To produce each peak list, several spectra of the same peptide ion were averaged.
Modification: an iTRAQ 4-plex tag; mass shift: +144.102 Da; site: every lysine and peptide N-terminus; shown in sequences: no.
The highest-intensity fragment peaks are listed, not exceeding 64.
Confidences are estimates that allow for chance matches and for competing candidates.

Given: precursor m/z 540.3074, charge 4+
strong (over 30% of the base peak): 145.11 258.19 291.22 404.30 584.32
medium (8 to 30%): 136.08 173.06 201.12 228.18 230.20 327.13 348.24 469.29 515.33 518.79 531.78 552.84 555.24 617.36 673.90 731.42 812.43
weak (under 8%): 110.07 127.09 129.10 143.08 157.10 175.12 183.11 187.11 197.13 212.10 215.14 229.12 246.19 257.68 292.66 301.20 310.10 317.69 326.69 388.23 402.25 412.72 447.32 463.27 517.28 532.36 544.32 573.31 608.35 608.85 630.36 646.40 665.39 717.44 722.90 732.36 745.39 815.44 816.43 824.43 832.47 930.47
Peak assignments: 291.22 y1 | 404.30 y2 | 532.36 y3 | 646.40 y4 | 717.44 y5 | 832.47 y6 | 552.84 y7++ | 617.36 y8++ | 673.90 y9++ | 731.42 y10++ | 258.19 b1 | 469.29 b3 | 584.32 b4 | 812.43 b6 | 515.33 y3-NH3 | 815.44 y6-NH3 | 544.32 y7-NH3++ | 608.35 y8-H2O++ | 608.85 y8-NH3++ | 665.39 y9-NH3++ | 722.90 y10-NH3++ | 230.20 a1 | 201.12 int. DI-CO | 212.10 int. PN | 229.12 int. DI | 327.13 int. PND | 388.23 int. KD | 402.25 int. EK | 517.28 int. EKD | 555.24 int. PNDID | 573.31 int. KDAN | 630.36 int. DLEK | 145.11 cleaved tag
Shortlist: {"IPNDIDLEKDANQLK": "99%"}
PTMs: only the fixed ones

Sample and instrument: Species of origin: Plasmodium falciparum. The fragmentation method was HCD.